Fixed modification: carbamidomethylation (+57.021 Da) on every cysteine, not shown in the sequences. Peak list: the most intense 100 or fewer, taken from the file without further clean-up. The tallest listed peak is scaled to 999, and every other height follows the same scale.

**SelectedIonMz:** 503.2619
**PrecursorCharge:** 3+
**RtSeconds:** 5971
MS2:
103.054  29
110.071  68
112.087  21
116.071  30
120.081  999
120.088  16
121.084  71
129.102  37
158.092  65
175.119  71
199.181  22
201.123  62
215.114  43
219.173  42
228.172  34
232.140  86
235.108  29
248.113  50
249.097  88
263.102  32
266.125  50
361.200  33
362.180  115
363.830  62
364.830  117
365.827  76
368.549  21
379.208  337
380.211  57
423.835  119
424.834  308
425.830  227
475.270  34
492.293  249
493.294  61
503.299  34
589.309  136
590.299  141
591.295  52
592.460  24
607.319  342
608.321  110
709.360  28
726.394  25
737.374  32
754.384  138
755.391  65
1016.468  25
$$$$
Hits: {"QHLLDFFDIFGR": 0.99}
Mods: none
Monoisotopic mass: 1506.7619 Da
Precursor error: +1.3 ppm
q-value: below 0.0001
Source protein: Hamartin (TSC1, Q92574)
Protein positions: 149-160
Labelled peaks: y1 = 175.119 | y2 = 232.140 | b2 = 266.125 | b3 = 379.208 | b4 = 492.293 | b5 = 607.319 | b6 = 754.384 | y1-NH3 = 158.092 | y2-NH3 = 215.114 | b2-H2O = 248.113 | b2-NH3 = 249.097 | b3-H2O = 361.200 | b3-NH3 = 362.180 | b4-NH3 = 475.270 | b5-H2O = 589.309 | b5-NH3 = 590.299 | a6 = 726.394 | int. DF-CO = 235.108 | int. DF = 263.102 | imm. H = 110.071 | imm. R-NH3 = 112.087 | imm. F = 120.081 | imm. F isotope = 121.084 | b3 isotope = 380.211 | b4 isotope = 493.294 | b5 isotope = 608.321 | b6 isotope = 755.391

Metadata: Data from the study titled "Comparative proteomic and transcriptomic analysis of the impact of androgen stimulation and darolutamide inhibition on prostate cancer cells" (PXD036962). Material from Homo sapiens was analysed. Conditions of this sample: strain: VCaP; material: prostate cancer cell line. Proteolysis was carried out with trypsin. These are HCD spectra acquired on Q Exactive Plus.